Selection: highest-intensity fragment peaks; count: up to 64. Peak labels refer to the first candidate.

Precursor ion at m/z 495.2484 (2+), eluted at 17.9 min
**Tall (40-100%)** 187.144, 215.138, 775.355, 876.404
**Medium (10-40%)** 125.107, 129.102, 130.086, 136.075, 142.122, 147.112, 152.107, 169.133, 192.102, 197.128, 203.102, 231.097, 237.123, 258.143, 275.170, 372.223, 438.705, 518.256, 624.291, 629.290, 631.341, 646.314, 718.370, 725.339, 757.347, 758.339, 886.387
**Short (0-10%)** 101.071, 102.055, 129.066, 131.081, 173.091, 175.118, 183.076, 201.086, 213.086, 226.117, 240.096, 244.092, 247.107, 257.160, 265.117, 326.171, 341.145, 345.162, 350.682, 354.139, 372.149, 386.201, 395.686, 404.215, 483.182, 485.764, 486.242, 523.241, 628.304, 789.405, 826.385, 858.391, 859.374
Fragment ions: 147.112 (y1) | 275.170 (y2) | 404.215 (y3) | 518.256 (y4) | 646.314 (y5) | 775.355 (y6) | 876.404 (y7) | 438.705 (y7²⁺) | 215.138 (b2) | 129.102 (y1-H2O) | 130.086 (y1-NH3) | 257.160 (y2-H2O) | 258.143 (y2-NH3) | 386.201 (y3-H2O) | 628.304 (y5-H2O) | 629.290 (y5-NH3) | 757.347 (y6-H2O) | 858.391 (y7-H2O) | 859.374 (y7-NH3) | 197.128 (b2-H2O) | 326.171 (b3-H2O) | 187.144 (a2) | 486.242 (precursor-H2O²⁺) | 203.102 (int. TE-CO) | 213.086 (int. TE-H2O) | 231.097 (int. TE) | 244.092 (int. NE) | 354.139 (int. EQN-H2O) | 372.149 (int. EQN) | 101.071 (imm Q) | 102.055 (imm E)
Best candidate: LTEQNEQK - 0.99
Modified residues: none; Theoretical neutral mass: 988.4825 Da; Intensity explained: 65%; Bonds covered: 7 of 7; Protein: Ciliary rootlet coiled-coil protein 2 (CROCC2, H7BZ55); Position in protein: 327-334; Taxon: Homo sapiens; Neutral mass: 988.482 Da

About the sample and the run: Biological source: Homo sapiens. Conditions of this sample: material: primary fallopian tube epithelial cells. Digestion of the proteins employed trypsin. Fragmentation | HCD.